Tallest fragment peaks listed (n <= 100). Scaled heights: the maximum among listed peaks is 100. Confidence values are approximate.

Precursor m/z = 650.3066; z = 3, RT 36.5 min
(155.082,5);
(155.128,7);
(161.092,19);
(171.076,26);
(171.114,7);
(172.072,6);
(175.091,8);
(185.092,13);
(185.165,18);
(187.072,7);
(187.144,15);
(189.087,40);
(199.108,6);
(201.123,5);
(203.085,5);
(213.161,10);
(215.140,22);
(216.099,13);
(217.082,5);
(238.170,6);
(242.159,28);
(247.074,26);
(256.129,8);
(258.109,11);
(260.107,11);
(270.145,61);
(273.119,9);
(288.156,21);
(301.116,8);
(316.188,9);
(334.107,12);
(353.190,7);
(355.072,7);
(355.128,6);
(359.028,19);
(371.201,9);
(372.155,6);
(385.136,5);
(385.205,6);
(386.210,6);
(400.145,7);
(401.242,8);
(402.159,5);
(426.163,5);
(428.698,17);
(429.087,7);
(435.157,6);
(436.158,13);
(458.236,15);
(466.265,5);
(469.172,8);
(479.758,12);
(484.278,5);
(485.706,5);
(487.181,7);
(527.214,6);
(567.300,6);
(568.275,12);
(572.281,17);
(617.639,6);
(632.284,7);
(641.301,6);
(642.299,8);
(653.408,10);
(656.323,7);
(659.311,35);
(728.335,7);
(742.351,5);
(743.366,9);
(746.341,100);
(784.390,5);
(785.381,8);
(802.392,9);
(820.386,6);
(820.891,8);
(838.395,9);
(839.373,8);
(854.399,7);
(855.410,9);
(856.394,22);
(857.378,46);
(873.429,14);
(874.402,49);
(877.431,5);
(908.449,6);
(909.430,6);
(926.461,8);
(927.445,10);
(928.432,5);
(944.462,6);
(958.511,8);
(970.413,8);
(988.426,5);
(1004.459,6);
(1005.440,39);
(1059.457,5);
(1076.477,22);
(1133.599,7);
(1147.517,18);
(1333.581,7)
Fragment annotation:
  155.128 y1
  161.092 a2
  171.076 b2-H2O
  172.072 internal NG
  175.091 internal AM-CO
  185.165 internal VL-CO
  187.072 internal GE
  187.144 internal LT-CO
  189.087 b2
  201.123 internal TV
  203.085 internal AM
  213.161 internal VL
  215.140 internal LT
  216.099 internal TN
  217.082 internal SE
  242.159 y2
  258.109 internal GEA
  260.107 internal MQ
  270.145 b3-H2O
  273.119 internal TNG
  288.156 b3
  301.116 internal NGE
  353.190 y3-H2O
  371.201 y3
  372.155 internal NGEA
  401.242 b4
  402.159 internal TNGE
  428.698 y8-H2O++
  458.236 y4
  484.278 b5-H2O
  572.281 y5
  641.301 y6-H2O
  656.323 b7-NH3
  659.311 y6
  728.335 y7-H2O
  746.341 y7
  784.390 b8-H2O
  802.392 b8
  857.378 y8-NH3
  873.429 b9
  874.402 y8
  926.461 b10-H2O
  927.445 b10-NH3
  944.462 b10
  1005.440 y9
  1059.457 y10-NH3
  1076.477 y10
  1147.517 y11
  1333.581 y13
Sequence: STVLTNGEAAMQSSNSESK[+8.0142]
Probability: 0.99
Chemical formula: C70[13C]6H129N21[15N]2O34S; Mass error: +2.3 ppm; Explained intensity: 67%; Residues whose order the peaks leave open: S1-T2, T5-N6, G7-E8

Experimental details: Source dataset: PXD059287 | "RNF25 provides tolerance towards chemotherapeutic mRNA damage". The sample derives from Homo sapiens. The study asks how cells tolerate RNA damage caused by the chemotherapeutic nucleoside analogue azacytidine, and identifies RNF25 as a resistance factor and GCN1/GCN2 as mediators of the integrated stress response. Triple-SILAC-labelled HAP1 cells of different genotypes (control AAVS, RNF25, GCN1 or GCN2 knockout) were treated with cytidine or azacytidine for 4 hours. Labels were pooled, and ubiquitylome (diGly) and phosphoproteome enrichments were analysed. The protease here was trypsin. Spectra were acquired by HCD fragmentation; the instrument was Q Exactive Plus.